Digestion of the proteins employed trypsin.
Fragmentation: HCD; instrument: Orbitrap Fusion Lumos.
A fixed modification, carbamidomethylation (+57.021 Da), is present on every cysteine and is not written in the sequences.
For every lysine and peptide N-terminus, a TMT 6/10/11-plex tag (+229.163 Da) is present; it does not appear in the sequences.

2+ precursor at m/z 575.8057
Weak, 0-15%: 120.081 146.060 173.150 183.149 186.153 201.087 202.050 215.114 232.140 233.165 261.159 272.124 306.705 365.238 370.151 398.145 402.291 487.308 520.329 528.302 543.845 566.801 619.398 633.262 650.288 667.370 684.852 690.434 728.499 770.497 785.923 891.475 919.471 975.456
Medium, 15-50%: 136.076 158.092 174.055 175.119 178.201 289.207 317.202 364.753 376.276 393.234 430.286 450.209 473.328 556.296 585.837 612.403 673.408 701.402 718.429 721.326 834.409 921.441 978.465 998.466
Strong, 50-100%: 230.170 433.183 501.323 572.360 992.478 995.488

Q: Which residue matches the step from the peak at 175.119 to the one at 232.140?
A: For a gap of 57.021, the match is glycine (G), with residue mass 57.021.

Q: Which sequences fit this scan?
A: SLAAEW[+31.9898]GR
Confidence: 0.90

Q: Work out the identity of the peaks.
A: whole tag 230.170, y3-NH3 433.183, b3 501.323, b4 572.360, b5 701.402, b1 317.202, a3 473.328, y3 450.209, b2 430.286, y6 721.326, y1 175.119, y7 834.409, y1-NH3 158.092, a5 673.408, a1 289.207, b6 919.471, a2 402.291, y5 650.288, p-H2O++ 566.801, a6 891.475, int(AAE) 272.124, y2 232.140, y5-NH3 633.262, y2-NH3 215.114